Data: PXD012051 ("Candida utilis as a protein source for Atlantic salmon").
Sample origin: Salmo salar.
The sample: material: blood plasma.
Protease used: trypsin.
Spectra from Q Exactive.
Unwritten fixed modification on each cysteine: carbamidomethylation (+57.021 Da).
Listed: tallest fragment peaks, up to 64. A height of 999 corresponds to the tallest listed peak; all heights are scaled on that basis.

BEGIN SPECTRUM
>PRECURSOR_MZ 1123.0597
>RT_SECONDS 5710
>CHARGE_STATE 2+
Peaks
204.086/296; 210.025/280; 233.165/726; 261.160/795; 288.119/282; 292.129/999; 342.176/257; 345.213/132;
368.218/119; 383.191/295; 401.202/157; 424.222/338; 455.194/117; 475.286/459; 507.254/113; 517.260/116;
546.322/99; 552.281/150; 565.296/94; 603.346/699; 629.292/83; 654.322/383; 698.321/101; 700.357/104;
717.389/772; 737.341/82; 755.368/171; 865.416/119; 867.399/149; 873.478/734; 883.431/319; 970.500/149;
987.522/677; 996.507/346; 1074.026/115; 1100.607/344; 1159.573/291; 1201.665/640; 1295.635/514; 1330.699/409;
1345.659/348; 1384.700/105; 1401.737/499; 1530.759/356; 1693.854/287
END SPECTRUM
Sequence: FLYQYEAETLNGVNGATNLK
Confidence in the match: 0.99
Formula: C101H153N25O33; Calculated mass: 2244.1063 Da; Error: -0.6 ppm; Share of listed intensity explained: 67%; Cleavages seen: 14 of 19; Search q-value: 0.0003; From protein: Apolipoprotein B-100 (LOC106571178, A0A1S3M854); Stretches of unproven order: F1-L2, G12-V13, T17-K20
Ions assigned:
475.286 y4
546.322 y5
603.346 y6
717.389 y7
873.478 y9
987.522 y10
1100.607 y11
1201.665 y12
1330.699 y13
1401.737 y14
1530.759 y15
1693.854 y16
261.160 b2
424.222 b3
552.281 b4
700.357 y7-NH3
970.500 y10-NH3
1384.700 y14-NH3
698.321 b5-NH3
233.165 a2
292.129 int(YQ)
342.176 int(VNGA)
455.194 int(YQY)